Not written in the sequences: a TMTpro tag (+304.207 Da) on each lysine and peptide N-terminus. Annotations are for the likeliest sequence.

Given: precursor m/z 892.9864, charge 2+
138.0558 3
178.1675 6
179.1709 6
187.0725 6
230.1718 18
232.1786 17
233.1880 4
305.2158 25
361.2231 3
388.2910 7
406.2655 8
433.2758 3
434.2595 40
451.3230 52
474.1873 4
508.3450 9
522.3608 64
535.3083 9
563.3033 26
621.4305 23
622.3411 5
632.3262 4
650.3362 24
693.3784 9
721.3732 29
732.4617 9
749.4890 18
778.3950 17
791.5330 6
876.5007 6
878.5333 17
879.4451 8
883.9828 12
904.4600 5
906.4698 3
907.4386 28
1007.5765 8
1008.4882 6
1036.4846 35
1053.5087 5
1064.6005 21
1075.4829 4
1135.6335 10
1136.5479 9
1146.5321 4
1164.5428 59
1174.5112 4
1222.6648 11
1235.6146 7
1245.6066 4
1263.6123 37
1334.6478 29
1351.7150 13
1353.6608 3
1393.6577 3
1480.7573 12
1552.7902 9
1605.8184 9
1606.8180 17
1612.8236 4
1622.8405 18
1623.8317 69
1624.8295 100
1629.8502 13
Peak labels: 451.3230 y1+ | 522.3608 y2+ | 621.4305 y3+ | 749.4890 y4+ | 878.5333 y5+ | 1007.5765 y6+ | 1064.6005 y7+ | 1135.6335 y8+ | 1222.6648 y9+ | 1351.7150 y10+ | 434.2595 b1+ | 563.3033 b2+ | 650.3362 b3+ | 721.3732 b4+ | 778.3950 b5+ | 907.4386 b6+ | 1036.4846 b7+ | 1164.5428 b8+ | 1263.6123 b9+ | 1334.6478 b10+ | 732.4617 y4-NH3+ | 632.3262 b3-H2O+ | 1146.5321 b8-H2O+ | 1245.6066 b9-H2O+ | 406.2655 a1+ | 535.3083 a2+ | 622.3411 a3+ | 693.3784 a4+ | 879.4451 a6+ | 1008.4882 a7+ | 1136.5479 a8+ | 1235.6146 a9+ | 883.9828 prec-H2O++ | 187.0725 GE internal | 305.2158 cleaved tag
Assignment: EESAGEEQVAK - very strong, 99%
Modifications: only the fixed ones; Formula: C63[13C]14H127N15[15N]4O28; Calculated monoisotopic mass: 1783.9449 Da; Mass error: +7.5 ppm; Bonds covered: 10 of 10; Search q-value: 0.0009; From protein: Neurofilament light polypeptide (Nefl, P08551); Location: 530-540; Observed mass: 1783.958 Da

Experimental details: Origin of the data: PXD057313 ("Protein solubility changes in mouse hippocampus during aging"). The sample was obtained from Mus musculus. Experimental condition: run type: fraction series; material: hippocampus; fraction: 12. Proteins were cut into peptides with trypsin. Instrument = Orbitrap Exploris 480; fragmentation = HCD.